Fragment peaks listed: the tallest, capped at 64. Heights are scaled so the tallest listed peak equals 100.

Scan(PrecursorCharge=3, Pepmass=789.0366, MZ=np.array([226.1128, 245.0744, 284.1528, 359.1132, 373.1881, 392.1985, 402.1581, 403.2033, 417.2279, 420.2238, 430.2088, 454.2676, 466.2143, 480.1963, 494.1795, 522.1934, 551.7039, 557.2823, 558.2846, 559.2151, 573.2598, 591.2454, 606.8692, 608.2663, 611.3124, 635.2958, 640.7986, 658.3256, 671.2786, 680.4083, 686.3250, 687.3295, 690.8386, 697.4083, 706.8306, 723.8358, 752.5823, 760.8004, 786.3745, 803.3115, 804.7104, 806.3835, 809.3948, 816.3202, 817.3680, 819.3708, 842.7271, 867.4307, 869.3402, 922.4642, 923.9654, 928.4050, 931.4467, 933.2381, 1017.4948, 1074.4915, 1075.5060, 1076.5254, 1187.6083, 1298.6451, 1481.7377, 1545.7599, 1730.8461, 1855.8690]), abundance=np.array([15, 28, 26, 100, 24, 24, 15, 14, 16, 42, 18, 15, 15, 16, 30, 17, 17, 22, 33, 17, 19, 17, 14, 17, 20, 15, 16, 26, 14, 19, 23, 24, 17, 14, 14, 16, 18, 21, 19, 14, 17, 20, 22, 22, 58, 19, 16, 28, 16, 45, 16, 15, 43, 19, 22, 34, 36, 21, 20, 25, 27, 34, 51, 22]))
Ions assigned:
b2	245.0744
b3	359.1132
int MQL	373.1881
y3-NH3	403.2033
y3	420.2238
int AVMQ	430.2088
b4	522.1934
y4	557.2823
y11 2+	658.3256
y5	686.3250
y12 2+	723.8358
b7-NH3	803.3115
y6	817.3680
y16 2+	922.4642
y8	1017.4948
y9	1074.4915
y10	1187.6083
y11-NH3	1298.6451
y13	1545.7599
y15	1730.8461
Sequences that fit: {"DENYINAVMQLGSIMEHC[Carbamidomethyl]IK": "confident, 99%"}
Mods: carbamidomethylation on C18
Theoretical neutral mass: 2364.0912 Da
Cleavages seen: 14 of 19
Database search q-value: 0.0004
Protein match: Dynein axonemal intermediate chain 2 (Dnai2, A2AC93)
Species: Mus musculus
Precursor neutral mass: 2364.088 Da
Order taken from the database: D1-E2, N6-A7, S13-I14, C18-K20

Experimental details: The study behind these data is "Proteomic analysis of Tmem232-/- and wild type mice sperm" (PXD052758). Biological source: Mus musculus. Experimental condition: material: sperm from caudal epididymis; time: 8 weeks old; multiplexed genotypes: Tmem232 knockout and wild type. The digest was prepared with trypsin. The instrument was timsTOF Pro. These are deconvoluted peaks, so an ion of higher charge, the precursor included, can appear at its 1+ m/z.